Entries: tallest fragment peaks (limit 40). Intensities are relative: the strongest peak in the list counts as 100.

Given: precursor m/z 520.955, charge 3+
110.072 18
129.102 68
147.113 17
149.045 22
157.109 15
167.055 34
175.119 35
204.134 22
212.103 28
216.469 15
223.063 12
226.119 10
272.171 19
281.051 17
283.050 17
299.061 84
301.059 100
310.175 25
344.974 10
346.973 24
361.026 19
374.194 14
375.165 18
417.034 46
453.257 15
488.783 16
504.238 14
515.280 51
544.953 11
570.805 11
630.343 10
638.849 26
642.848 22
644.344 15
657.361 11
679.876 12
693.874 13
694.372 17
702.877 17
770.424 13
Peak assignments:
y1	175.119
y11²⁺	638.849
y12²⁺	702.877
b4	453.257
b10²⁺	570.805
b11²⁺	644.344
b12²⁺	693.874
y1-H2O	157.109
y12-NH3²⁺	694.372
b6-NH3	630.343
parent-NH3³⁺	515.280
immonium H	110.072
Possible sequences: {"RQPAPPREAHFVR": 0.99}
Molecular formula: C69H109N25O17; Calculated monoisotopic mass: 1559.8433 Da; Cleavages seen: 6 of 12; Protein: Large ribosomal subunit protein eL21 (Rpl21, O09167); Taxon: Mus musculus; Order taken from the database: P3-A4, P5-H10

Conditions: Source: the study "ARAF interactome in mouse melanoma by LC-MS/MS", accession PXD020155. The sample was sourced from Mus musculus. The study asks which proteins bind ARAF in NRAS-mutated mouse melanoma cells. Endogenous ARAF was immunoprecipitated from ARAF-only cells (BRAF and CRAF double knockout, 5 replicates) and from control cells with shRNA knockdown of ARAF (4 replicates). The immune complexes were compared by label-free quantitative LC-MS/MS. Sample conditions: strain: NRAS-mutated mouse melanoma cells; material: cultured melanoma cells; medium: HAM F-12 with 10% fetal bovine serum; extract: anti-ARAF immunoprecipitation, on-bead tryptic digest. Peptides were generated by digestion with trypsin. Precursors were fragmented using HCD; instrument: Q Exactive HF-X.